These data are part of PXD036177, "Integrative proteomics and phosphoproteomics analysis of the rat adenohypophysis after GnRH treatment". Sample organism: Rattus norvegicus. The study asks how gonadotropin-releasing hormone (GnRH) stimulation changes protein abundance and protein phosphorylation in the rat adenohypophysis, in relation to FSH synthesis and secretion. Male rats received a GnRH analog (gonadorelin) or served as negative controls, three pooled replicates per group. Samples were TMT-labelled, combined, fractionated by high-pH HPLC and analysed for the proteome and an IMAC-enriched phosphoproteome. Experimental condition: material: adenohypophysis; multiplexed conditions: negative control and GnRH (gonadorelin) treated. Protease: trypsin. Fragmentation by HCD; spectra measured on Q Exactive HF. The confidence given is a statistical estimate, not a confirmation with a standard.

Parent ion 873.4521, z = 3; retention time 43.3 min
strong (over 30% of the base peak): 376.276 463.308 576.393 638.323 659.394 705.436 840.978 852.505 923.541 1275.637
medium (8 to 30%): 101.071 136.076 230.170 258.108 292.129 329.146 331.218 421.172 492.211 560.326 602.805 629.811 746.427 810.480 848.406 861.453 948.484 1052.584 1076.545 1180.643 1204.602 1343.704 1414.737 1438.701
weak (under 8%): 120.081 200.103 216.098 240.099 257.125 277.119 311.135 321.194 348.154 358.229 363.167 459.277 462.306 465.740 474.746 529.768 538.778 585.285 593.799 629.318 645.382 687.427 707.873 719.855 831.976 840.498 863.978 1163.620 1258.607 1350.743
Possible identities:
1. (tmt)-QTTVSN(deam)SQQAYQEAFEISK(tmt) (prob. 0.99)
Elemental formula: C108[13C]8H182N26[15N]2O40
Monoisotopic mass: 2617.3277 Da
Precursor error: +2.6 ppm
Bonds covered: 18 of 18
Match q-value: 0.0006
Protein match: 14-3-3 protein beta/alpha (Ywhab, P35213)
Position in protein: 141-159
Taxon: Rattus norvegicus
Observed mass: 2617.334 Da
Residues the ladder does not order: none
Peak identities: 376.276 is y1, 463.308 is y2, 576.393 is y3, 705.436 is y4, 852.505 is y5, 923.541 is y6, 1052.584 is y7, 1180.643 is y8, 1343.704 is y9, 1414.737 is y10, 707.873 is y10^2, 358.229 is b1, 459.277 is b2, 560.326 is b3, 659.394 is b4, 746.427 is b5, 861.453 is b6, 948.484 is b7, 1076.545 is b8, 1204.602 is b9, 1275.637 is b10, 1438.701 is b11, 687.427 is y4-H2O, 1163.620 is y8-NH3, 1258.607 is b10-NH3, 200.103 is int(QA), 216.098 is int(SQ), 240.099 is int(QE-H2O), 257.125 is int(QQ), 258.108 is int(QE), 277.119 is int(FE), 292.129 is int(YQ), 311.135 is int(QEA-H2O), 329.146 is int(QEA), 348.154 is int(EAF), 363.167 is int(QAY), 421.172 is int(YQE), 492.211 is int(AYQE), 101.071 is immonium Q, 120.081 is immonium F, 136.076 is immonium Y, 230.170 is cleaved tag